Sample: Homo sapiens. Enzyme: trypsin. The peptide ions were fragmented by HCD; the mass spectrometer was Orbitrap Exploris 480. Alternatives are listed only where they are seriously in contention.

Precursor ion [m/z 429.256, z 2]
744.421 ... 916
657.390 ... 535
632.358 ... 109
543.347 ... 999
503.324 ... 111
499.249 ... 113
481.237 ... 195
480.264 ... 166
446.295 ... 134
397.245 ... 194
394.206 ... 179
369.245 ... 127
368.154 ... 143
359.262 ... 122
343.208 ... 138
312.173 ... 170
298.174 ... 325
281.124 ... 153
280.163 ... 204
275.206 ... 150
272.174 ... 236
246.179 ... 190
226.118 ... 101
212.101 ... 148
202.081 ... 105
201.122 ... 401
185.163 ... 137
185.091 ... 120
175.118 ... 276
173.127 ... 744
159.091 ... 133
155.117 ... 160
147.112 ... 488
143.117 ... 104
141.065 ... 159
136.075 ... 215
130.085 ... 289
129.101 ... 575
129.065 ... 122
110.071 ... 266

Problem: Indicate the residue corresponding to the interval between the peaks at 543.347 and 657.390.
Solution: A gap of 114.043 fits asparagine (N), residue mass 114.043.

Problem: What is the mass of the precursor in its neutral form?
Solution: 856.497 Da, from (m/z − 1.00728) × 2.

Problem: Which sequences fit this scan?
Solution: LSNPSLVK - very strong

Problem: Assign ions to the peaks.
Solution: {"y5": 543.35, "y7": 744.42, "a2": 173.13, "y1-H2O": 129.10, "y6": 657.39, "y1": 147.11, "b2": 201.12, "internal PSL": 298.17, "y1-NH3": 130.09, "y5++": 272.17, "internal PSL-H2O": 280.16, "b5-H2O": 481.24, "internal PSLV": 397.25, "y2": 246.18, "b4-H2O": 394.21, "internal NP": 212.10, "y4": 446.30, "y3": 359.26, "internal PS": 185.09, "b5": 499.25, "internal SN": 202.08}

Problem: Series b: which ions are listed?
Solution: b2 and b5.

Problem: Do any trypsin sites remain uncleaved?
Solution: There are none.